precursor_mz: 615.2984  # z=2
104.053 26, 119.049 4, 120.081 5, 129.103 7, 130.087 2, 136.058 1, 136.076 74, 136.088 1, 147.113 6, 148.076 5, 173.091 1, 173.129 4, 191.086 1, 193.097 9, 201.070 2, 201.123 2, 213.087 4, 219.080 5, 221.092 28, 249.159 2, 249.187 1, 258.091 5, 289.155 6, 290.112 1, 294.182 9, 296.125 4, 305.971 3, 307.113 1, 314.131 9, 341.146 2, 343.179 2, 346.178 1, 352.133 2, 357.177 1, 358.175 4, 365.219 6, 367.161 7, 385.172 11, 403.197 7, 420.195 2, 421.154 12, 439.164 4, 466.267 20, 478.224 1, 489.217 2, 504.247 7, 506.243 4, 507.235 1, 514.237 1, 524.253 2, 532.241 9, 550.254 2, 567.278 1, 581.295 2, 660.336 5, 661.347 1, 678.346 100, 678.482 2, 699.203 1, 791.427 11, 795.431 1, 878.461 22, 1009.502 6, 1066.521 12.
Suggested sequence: YGMSIPDTAFK
Est. probability: 99%
Also possible: none close
Mods: none
Chemical formula: C56H84N12O17S
Matched intensity: 81%
Species: Clostridioides difficile
Observed mass: 1228.582 Da
Identified fragments: 147.113 -> y1, 294.182 -> y2, 365.219 -> y3, 466.267 -> y4, 581.295 -> y5, 678.346 -> y6, 791.427 -> y7, 878.461 -> y8, 1009.502 -> y9, 1066.521 -> y10, 221.092 -> b2, 352.133 -> b3, 439.164 -> b4, 129.103 -> y1-H2O, 130.087 -> y1-NH3, 660.336 -> y6-H2O, 421.154 -> b4-H2O, 193.097 -> a2, 173.091 -> TA internal, 173.129 -> SI-CO internal, 191.086 -> MS-CO internal, 201.070 -> MS-H2O internal, 201.123 -> SI internal, 213.087 -> PD internal, 219.080 -> MS internal, 385.172 -> PDTA internal, 532.241 -> PDTAF internal, 104.053 -> M immonium, 120.081 -> F immonium, 136.076 -> Y immonium

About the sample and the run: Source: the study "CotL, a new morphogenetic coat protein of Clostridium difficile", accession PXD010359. Sample: Clostridioides difficile 630. Recorded for this sample: strain: 630; material: spores; extract: total spore proteins, urea 8 M. Peptides were produced with trypsin as the protease. Setup: Q Exactive HF, HCD.